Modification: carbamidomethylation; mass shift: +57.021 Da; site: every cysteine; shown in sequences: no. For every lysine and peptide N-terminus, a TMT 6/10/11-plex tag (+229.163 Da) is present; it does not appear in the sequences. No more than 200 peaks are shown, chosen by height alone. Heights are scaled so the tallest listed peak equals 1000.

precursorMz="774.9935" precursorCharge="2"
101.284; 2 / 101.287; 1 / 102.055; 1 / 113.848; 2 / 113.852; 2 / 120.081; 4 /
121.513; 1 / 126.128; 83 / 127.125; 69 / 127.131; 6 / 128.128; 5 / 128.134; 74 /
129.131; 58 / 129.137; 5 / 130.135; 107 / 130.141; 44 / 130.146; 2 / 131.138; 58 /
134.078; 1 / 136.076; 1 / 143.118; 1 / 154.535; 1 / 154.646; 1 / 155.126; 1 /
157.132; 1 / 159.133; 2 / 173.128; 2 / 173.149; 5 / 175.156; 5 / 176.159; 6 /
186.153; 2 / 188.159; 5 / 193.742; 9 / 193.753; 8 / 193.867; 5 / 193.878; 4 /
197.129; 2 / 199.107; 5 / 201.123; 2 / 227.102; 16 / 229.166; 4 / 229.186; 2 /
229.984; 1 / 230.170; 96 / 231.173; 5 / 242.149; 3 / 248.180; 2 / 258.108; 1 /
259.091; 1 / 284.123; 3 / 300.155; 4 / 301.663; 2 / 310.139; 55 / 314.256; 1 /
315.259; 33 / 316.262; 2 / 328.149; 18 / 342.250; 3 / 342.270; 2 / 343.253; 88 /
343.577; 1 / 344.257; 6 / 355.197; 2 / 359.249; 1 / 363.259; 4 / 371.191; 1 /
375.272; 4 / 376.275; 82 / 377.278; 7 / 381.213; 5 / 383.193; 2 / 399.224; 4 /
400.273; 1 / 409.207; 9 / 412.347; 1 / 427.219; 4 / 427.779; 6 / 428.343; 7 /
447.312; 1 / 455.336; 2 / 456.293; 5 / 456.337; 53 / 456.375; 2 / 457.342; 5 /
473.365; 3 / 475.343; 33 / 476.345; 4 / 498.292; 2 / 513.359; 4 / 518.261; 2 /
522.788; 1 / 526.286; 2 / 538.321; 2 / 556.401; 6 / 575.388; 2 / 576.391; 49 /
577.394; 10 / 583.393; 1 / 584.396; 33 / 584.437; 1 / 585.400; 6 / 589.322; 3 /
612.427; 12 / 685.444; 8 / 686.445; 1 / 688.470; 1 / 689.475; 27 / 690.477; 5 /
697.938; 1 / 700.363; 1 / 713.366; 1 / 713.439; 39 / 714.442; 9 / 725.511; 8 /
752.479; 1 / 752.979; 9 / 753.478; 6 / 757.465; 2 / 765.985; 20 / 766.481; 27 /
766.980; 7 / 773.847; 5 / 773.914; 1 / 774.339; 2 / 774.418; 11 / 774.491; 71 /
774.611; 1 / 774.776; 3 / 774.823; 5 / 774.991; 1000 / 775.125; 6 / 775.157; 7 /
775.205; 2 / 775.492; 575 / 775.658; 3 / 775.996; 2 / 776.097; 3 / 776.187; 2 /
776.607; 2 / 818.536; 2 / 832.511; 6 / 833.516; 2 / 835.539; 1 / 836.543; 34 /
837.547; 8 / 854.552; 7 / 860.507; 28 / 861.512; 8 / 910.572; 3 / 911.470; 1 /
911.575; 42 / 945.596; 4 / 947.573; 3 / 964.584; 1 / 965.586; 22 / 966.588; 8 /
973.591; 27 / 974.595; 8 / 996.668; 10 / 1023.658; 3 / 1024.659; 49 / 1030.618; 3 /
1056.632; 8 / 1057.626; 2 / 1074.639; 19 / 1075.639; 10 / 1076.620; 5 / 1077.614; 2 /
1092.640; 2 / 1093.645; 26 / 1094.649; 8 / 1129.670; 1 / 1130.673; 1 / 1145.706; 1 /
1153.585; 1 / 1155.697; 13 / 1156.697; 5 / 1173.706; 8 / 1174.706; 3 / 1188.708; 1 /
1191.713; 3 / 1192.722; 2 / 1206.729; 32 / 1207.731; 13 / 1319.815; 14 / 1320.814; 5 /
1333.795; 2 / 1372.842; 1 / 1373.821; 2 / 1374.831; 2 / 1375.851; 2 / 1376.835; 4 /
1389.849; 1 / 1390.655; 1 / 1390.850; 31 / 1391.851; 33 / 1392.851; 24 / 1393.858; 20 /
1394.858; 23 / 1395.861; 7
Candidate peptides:
1) LLQEFLTVK (0.99)
Modifications: only the fixed ones
Chemical formula: C68[13C]8H127N13[15N]2O18
Precursor error: +2.1 ppm
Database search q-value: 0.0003
Taxon: Oceanidesulfovibrio marinus
Peptide ends: one end was not made by the enzyme
What each peak is: {"774.99": "p^2", "130.14": "tag reporter", "230.17": "intact tag", "343.25": "b1", "126.13": "tag reporter", "376.28": "y1", "128.13": "tag reporter", "127.13": "tag reporter", "129.13": "tag reporter", "131.14": "tag reporter", "456.34": "b2", "576.39": "y3", "130.14": "tag reporter", "713.44": "b4", "836.54": "y5", "315.26": "a1", "584.40": "b3", "475.34": "y2", "1206.73": "y8", "860.51": "b5", "766.48": "p-NH3^2", "689.48": "y4", "973.59": "b6", "1093.65": "y7", "965.59": "y6", "765.99": "p-H2O^2", "1074.64": "b7", "1207.73": "y8 13C", "1155.70": "b8-H2O", "1075.64": "b7 13C", "577.39": "y3 13C", "714.44": "b4 13C", "1173.71": "b8", "685.44": "a4", "974.60": "b6 13C", "1094.65": "y7 13C", "966.59": "y6 13C", "861.51": "b5 13C", "837.55": "y5 13C", "1056.63": "b7-H2O", "377.28": "y1 13C", "766.98": "p-NH3^2 13C", "428.34": "a2", "832.51": "a5", "556.40": "a3", "344.26": "b1 13C", "585.40": "b3 13C", "127.13": "tag reporter", "690.48": "y4 13C", "1156.70": "b8-H2O 13C", "457.34": "b2 13C", "1076.62": "y7-NH3", "231.17": "intact tag 13C", "129.14": "tag reporter", "128.13": "tag reporter", "476.35": "y2 13C", "120.08": "immonium F", "945.60": "a6", "947.57": "y6-H2O", "1174.71": "b8 13C", "242.15": "LQ internal", "1057.63": "b7-H2O 13C", "201.12": "TV internal", "173.13": "TV-CO internal", "316.26": "a1 13C", "130.15": "tag reporter", "833.52": "a5 13C", "818.54": "y5-H2O", "518.26": "LQEF internal", "538.32": "y7-H2O^2", "371.19": "LQE internal", "1188.71": "y8-H2O", "1145.71": "a8", "258.11": "QE internal", "102.06": "immonium E", "686.45": "a4 13C", "359.25": "y1-NH3"}

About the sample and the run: Sample from Oceanidesulfovibrio marinus. The sample: run type: fraction series; strain: CS1; material: cells. Protease used: trypsin. Which instrument and fragmentation? Q Exactive Plus and HCD.